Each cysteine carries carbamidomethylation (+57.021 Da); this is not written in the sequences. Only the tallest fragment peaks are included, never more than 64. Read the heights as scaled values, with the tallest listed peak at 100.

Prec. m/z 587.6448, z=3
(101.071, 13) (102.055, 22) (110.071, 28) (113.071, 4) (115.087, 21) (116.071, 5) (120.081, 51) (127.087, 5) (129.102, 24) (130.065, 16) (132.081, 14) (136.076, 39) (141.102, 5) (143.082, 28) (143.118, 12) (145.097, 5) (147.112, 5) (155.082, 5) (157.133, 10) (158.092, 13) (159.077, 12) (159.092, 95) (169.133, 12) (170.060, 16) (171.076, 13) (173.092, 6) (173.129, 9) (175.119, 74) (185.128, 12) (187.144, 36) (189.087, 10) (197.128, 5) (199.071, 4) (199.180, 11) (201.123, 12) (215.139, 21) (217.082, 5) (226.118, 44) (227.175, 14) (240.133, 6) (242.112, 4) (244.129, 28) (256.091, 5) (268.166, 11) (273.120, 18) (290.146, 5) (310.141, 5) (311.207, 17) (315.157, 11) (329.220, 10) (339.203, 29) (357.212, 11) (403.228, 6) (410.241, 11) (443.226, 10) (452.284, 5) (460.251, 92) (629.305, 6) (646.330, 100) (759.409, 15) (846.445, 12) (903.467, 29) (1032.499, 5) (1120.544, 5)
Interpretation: AATIIATSEGSLWGLDR 99%
PTMs: none; Formula: C77H125N21O26; Calculated monoisotopic mass: 1759.9105 Da; Mass error: +1.2 ppm; Backbone bonds with an ion: 12 of 16; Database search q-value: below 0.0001; Measured neutral mass: 1759.913 Da; Residues whose order the peaks leave open: I5-S8
Peaks accounted for: 646.330 -> y5, 159.092 -> imm W, 460.251 -> y4, 175.119 -> y1, 226.118 -> b3-H2O, 187.144 -> int. TI-CO, 339.203 -> b4-H2O, 903.467 -> y8, 143.082 -> b2, 244.129 -> b3, 102.055 -> imm E, 215.139 -> int. TI, 115.087 -> a2, 273.120 -> y2-NH3, 759.409 -> y6, 227.175 -> int. II, 158.092 -> y1-NH3, 171.076 -> int. TS-H2O, 185.128 -> int. IA, 201.123 -> int. SL, 846.445 -> y7, 357.212 -> b4, 315.157 -> y5-NH3++, 199.180 -> int. II-CO, 443.226 -> y4-NH3, 189.087 -> int. TS, 329.220 -> a4, 157.133 -> int. IA-CO, 173.129 -> int. SL-CO, 173.092 -> int. AT, 629.305 -> y5-NH3, 403.228 -> y3, 217.082 -> int. SE, 1032.499 -> y9, 290.146 -> y2, 145.097 -> int. AT-CO, 155.082 -> int. AT-H2O, 452.284 -> b5-H2O, 197.128 -> int. TI-H2O, 199.071 -> int. SE-H2O

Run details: The sample was sourced from Mus musculus. Enzymatic digestion was performed using trypsin. MS/MS acquired on Q Exactive.